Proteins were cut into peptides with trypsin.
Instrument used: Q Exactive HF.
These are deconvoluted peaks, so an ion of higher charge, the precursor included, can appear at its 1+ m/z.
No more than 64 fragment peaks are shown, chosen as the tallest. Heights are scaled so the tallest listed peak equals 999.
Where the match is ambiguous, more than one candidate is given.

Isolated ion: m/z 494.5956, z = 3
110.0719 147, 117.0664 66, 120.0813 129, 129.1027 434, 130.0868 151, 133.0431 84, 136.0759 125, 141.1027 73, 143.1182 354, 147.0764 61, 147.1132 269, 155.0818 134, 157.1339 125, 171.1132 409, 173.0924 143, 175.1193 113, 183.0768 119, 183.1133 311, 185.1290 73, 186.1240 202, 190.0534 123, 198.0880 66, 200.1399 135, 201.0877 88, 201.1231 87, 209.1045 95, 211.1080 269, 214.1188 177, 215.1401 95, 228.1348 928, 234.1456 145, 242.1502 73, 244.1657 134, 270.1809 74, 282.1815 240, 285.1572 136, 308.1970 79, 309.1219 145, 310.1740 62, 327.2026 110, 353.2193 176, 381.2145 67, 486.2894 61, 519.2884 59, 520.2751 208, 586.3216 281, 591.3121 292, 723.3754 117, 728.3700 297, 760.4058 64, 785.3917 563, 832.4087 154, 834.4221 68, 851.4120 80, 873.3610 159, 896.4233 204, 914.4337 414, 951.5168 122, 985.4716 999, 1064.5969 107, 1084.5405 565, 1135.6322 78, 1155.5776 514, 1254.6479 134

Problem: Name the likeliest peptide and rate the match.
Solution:
1. LNVAVAEGHASQASK (0.99)

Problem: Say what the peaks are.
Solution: 110.0719 [imm(H)], 129.1027 [y1-18], 130.0868 [y1-17], 143.1182 [int. VA-28], 147.1132 [y1], 171.1132 [int. VA], 173.0924 [int. AE-28], 183.0768 [int. AE-18], 186.1240 [int. NV-28], 200.1399 [a2], 201.0877 [int. AE], 209.1045 [int. HA], 211.1080 [b2-17], 214.1188 [int. NV], 228.1348 [b2], 234.1456 [y2], 242.1502 [int. AVA], 270.1809 [int. VAV], 285.1572 [int. NVA], 310.1740 [b3-17], 327.2026 [b3], 381.2145 [b4-17], 520.2751 [y5], 591.3121 [y6], 728.3700 [y7], 785.3917 [y8], 896.4233 [y9-18], 914.4337 [y9], 985.4716 [y10], 1084.5405 [y11], 1155.5776 [y12], 1254.6479 [y13]

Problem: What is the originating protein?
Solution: Imidazoleglycerol-phosphate dehydratase (SMACR_03994, A0A8S8ZKN6), residues 41 to 55.

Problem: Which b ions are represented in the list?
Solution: b2 and b3.

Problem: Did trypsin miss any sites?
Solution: No, none.

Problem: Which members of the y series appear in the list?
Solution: y1, y2, y5, y6, y7, y8, y9, y10, y11, y12 and y13.